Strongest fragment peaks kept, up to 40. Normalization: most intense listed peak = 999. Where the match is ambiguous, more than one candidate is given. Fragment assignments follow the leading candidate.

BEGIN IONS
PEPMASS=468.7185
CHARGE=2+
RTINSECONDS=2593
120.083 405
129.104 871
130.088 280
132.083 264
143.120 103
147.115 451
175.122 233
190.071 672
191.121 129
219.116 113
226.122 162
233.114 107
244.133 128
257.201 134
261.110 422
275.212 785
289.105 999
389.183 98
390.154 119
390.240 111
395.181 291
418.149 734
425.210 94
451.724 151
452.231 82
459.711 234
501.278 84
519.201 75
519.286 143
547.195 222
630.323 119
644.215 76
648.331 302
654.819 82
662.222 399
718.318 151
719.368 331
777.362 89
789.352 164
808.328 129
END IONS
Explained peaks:
* 129.104 = y1-18
* 130.088 = y1-17
* 147.115 = y1
* 226.122 = int TAA-18
* 244.133 = int TAA
* 390.240 = y4
* 459.711 = p-18^2+
* 501.278 = y5-18
* 519.286 = y5
* 630.323 = y6-18
* 648.331 = y6
* 719.368 = y7
Rank 1: (+43.01)-SSAEETAAK
Assignment confidence: 0.99
Could also be: n/a
Modifications: carbamylation on the N-terminus | Formula: C36H61N11O18 | Theoretical neutral mass: 935.4196 Da | Observed mass: 935.422 Da | Residues the ladder does not order: S1-S2, T6-A8

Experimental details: The sample was taken from Homo sapiens. Peptides were fragmented with HCD.